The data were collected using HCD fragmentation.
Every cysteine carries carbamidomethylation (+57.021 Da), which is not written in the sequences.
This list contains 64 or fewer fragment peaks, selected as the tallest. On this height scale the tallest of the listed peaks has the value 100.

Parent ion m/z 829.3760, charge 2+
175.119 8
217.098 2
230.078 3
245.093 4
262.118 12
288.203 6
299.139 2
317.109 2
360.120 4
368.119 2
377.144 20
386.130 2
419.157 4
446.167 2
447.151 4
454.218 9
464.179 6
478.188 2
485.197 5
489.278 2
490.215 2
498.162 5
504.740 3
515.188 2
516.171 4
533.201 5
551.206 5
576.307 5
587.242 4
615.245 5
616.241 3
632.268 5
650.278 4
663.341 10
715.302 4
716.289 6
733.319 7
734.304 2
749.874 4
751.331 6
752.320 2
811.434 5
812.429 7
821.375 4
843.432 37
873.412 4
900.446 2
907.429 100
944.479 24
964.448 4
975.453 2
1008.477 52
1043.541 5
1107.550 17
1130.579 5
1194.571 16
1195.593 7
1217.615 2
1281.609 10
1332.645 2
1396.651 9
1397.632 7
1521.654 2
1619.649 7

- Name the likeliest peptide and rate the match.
  FNDSSVTPM(ox)SSSQVR
Probability correct: 0.99
Next best: nothing close

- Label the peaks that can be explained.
  175.12 → y1
230.08 → internal-ND
245.09 → b2-NH3
262.12 → b2
317.11 → internal-NDS
360.12 → b3-NH3
377.14 → b3
419.16 → internal-PM(ox)SS
446.17 → b4-H2O
447.15 → b4-NH3
454.22 → y8^2
464.18 → b4
489.28 → y4
504.74 → y9^2
533.20 → b5-H2O
551.21 → b5
576.31 → y5
632.27 → b6-H2O
650.28 → b6
663.34 → y6
733.32 → b7-H2O
734.30 → b7-NH3
751.33 → b7
843.43 → y8-CH4SO
907.43 → y8
944.48 → y9-CH4SO
1008.48 → y9
1043.54 → y10-CH4SO
1107.55 → y10
1130.58 → y11-CH4SO
1194.57 → y11
1217.62 → y12-CH4SO
1281.61 → y12
1332.65 → y13-CH4SO
1396.65 → y13

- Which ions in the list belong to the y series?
  y1, y4, y5, y6, y8, y9, y10, y11, y12 and y13.